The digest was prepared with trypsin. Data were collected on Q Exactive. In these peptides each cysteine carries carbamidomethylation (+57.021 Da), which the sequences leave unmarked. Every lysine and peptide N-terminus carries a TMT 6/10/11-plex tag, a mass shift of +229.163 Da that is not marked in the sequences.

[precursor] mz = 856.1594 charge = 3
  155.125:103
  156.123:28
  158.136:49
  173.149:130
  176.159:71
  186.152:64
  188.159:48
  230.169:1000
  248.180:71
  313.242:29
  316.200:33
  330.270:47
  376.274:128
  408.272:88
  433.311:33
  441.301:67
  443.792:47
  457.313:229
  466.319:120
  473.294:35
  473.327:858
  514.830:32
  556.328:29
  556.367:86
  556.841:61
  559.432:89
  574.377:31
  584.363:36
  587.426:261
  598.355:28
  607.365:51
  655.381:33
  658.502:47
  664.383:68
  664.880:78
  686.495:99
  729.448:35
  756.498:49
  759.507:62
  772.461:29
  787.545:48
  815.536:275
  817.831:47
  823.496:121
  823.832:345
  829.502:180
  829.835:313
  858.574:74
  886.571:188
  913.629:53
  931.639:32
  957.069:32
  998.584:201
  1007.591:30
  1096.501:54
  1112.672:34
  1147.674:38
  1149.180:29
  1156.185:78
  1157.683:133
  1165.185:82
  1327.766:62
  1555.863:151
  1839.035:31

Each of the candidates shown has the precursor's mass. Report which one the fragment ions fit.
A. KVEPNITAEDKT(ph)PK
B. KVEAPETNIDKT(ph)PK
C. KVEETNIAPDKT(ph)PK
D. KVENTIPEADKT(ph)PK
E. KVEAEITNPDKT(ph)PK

KVEAPETNIDKT(ph)PK, labeled B. Matched b and y fragment ions: 8 for A, 15 for B, 8 for C, 8 for D and 10 for E.

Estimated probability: 99%
Fragment assignments:
376.274 → y1
473.327 → y2
587.426 → b1
686.495 → b2
815.536 → b3
408.272 → b3²⁺
886.571 → b4
443.792 → b4²⁺
1112.672 → b6
556.841 → b6²⁺
607.365 → b7²⁺
1327.766 → b8
664.383 → b8²⁺
1555.863 → b10
957.069 → b11²⁺
556.367 → y3-H3PO4
913.629 → y4-H3PO4
457.313 → y4-H3PO4²⁺
514.830 → y5-H3PO4²⁺
598.355 → b7-H2O²⁺
655.381 → b8-H2O²⁺
998.584 → b12-H3PO4²⁺
559.432 → a1
658.502 → a2
787.545 → a3
858.574 → a4
823.496 → parent-H3PO4³⁺
473.294 → int(DK)
230.169 → whole tag
664.880 → b8²⁺ M+1
823.832 → parent-H3PO4³⁺ M+1